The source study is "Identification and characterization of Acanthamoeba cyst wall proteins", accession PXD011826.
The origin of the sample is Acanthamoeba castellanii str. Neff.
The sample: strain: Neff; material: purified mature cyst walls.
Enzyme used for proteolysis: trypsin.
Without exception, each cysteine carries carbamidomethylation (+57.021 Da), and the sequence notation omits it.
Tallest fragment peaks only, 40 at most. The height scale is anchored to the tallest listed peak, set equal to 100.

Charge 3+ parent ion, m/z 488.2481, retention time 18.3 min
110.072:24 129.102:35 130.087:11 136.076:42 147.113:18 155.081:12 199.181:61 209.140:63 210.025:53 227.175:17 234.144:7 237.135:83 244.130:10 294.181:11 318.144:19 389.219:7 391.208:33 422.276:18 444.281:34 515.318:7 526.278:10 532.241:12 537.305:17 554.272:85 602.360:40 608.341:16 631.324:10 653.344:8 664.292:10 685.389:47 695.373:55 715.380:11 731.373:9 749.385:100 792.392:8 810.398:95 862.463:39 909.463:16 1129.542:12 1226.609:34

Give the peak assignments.
y1 = 147.11, y2 = 294.18, y3 = 422.28, y4 = 537.31, y5 = 608.34, y6 = 695.37, y7 = 810.40, y8 = 909.46, y10 = 1129.54, y11 = 1226.61, b2 = 237.14, b4 = 391.21, b5 = 554.27, b6 = 653.34, y1-18 = 129.10, y1-17 = 130.09, y7-18 = 792.39, a2 = 209.14, a5 = 526.28, int. PG = 155.08, int. DK = 244.13, int. PGY = 318.14, int. PGYVD = 532.24, imm H = 110.07, imm Y = 136.08

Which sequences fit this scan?
HVPGYVDSADKFK
Assignment confidence: very high, 99%

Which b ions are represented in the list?
b2, b4, b5 and b6.

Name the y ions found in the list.
y1, y2, y3, y4, y5, y6, y7, y8, y10 and y11.

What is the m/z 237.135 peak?
The ion b2 accounts for m/z 237.135: the first 2 residues (HV), charge 1+.

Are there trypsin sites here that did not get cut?
The missed-cleavage count is 1, with no cut after K11.